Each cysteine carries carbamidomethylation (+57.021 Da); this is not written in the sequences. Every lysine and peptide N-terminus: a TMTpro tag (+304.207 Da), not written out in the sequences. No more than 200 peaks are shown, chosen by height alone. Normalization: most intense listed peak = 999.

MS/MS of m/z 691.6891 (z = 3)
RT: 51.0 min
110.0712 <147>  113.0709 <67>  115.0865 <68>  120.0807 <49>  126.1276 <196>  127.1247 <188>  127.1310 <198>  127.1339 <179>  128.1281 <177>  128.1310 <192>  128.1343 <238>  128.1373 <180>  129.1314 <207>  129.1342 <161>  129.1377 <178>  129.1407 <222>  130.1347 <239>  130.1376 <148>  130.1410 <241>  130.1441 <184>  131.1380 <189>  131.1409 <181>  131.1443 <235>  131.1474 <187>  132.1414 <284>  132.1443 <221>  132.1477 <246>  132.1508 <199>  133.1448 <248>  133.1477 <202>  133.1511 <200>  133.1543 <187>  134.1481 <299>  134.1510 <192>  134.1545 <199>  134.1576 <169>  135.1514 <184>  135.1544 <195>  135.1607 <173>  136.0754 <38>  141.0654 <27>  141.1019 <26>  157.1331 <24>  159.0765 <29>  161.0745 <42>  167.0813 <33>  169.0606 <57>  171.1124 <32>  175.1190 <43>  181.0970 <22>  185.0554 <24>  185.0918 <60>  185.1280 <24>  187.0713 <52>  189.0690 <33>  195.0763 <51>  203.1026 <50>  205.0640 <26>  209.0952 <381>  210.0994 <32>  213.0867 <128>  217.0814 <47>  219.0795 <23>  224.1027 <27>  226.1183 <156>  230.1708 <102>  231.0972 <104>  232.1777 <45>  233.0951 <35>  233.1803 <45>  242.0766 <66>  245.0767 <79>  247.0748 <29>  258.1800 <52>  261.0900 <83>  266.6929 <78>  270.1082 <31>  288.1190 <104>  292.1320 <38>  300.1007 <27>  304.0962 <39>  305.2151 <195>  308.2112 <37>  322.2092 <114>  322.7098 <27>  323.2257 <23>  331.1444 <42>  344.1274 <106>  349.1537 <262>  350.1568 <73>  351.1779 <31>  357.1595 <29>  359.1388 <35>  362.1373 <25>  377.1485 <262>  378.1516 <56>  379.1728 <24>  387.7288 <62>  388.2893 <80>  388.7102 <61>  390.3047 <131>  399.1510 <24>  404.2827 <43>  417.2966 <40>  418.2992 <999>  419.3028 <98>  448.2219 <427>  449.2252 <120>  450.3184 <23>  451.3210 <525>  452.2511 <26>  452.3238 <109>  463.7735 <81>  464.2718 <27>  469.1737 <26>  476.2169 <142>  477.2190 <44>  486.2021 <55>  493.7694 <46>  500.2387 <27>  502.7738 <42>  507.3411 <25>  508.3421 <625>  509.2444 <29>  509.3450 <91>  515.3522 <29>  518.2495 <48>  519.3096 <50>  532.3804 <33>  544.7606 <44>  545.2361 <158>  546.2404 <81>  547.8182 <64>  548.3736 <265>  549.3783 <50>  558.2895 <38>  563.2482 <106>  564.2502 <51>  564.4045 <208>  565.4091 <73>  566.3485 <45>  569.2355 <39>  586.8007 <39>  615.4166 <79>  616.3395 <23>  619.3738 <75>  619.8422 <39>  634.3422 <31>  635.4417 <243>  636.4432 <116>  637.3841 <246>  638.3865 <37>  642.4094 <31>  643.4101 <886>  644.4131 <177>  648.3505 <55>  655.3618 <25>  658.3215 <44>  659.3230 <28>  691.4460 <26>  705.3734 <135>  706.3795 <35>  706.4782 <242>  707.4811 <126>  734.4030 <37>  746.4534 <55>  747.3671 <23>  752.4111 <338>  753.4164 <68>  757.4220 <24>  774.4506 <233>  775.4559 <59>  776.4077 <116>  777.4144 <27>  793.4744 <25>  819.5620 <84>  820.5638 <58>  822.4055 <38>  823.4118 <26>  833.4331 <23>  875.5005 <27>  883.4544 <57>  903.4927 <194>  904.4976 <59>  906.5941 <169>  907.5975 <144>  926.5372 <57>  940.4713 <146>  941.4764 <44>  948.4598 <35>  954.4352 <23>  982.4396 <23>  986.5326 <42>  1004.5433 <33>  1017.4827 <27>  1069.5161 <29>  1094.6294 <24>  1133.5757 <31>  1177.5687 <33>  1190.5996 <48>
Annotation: y1 at 451.3210, y2 at 508.3421, y3 at 637.3841, y4 at 752.4111, y5 at 883.4544, y6 at 940.4713, y7 at 1069.5161, b1 at 418.2992, b2 at 515.3522, b3 at 643.4101, b4 at 774.4506, b5 at 903.4927, b6 at 1004.5433, b7 at 1133.5757, b8 at 1190.5996, y3-H2O at 619.3738, y4-H2O at 734.4030, b4-NH3 at 757.4220, b6-H2O at 986.5326, a1 at 390.3047, a3 at 615.4166, a4 at 746.4534, a5 at 875.5005, internal TEG-H2O at 270.1082, internal TEG at 288.1190, internal GMD at 304.0962, internal MET-H2O at 344.1274, internal PQM at 357.1595, internal MET at 362.1373, internal PQME at 486.2021, intact tag at 305.2151, reporter at 126.1276, reporter at 127.1247, reporter at 127.1310, reporter at 127.1339, reporter at 128.1281, reporter at 128.1310, reporter at 128.1343, reporter at 128.1373, reporter at 129.1314, reporter at 129.1342, reporter at 129.1377, reporter at 129.1407, reporter at 130.1347, reporter at 130.1376, reporter at 130.1410, reporter at 130.1441, reporter at 131.1380, reporter at 131.1409, reporter at 131.1443, reporter at 131.1474, reporter at 132.1414, reporter at 132.1443, reporter at 132.1477, reporter at 132.1508, reporter at 133.1448, reporter at 133.1477, reporter at 133.1511, reporter at 133.1543, reporter at 134.1481, reporter at 134.1510, reporter at 134.1545, reporter at 134.1576, reporter at 135.1514, reporter at 135.1544, reporter at 135.1607, b1 isotope at 419.3028, y1 isotope at 452.3238, y2 isotope at 509.3450, y3 isotope at 638.3865, b3 isotope at 644.4131, y4 isotope at 753.4164, b4 isotope at 775.4559, b5 isotope at 904.4976, y6 isotope at 941.4764
Match: LPQMETEGMDEGK (confidence 0.99)
PTMs: only the fixed ones; Elemental formula: C75[13C]14H147N17[15N]4O30S2; Monoisotopic mass: 2072.0415 Da; Mass error: +1.9 ppm; Explained intensity: 61%; Bond coverage: 12 of 12; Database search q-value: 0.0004; Source protein: E3 ubiquitin-protein ligase UBR4 (UBR4, Q5T4S7); Observed mass: 2072.045 Da

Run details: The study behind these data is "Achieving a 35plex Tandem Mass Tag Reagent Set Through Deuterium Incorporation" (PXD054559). The sample comes from Homo sapiens. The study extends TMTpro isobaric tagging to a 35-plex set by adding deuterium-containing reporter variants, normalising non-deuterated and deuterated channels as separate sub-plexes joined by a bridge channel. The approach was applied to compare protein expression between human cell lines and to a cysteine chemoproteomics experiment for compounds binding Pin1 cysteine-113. Sample conditions: material: cells. Digested with trypsin. Precursors were fragmented using HCD.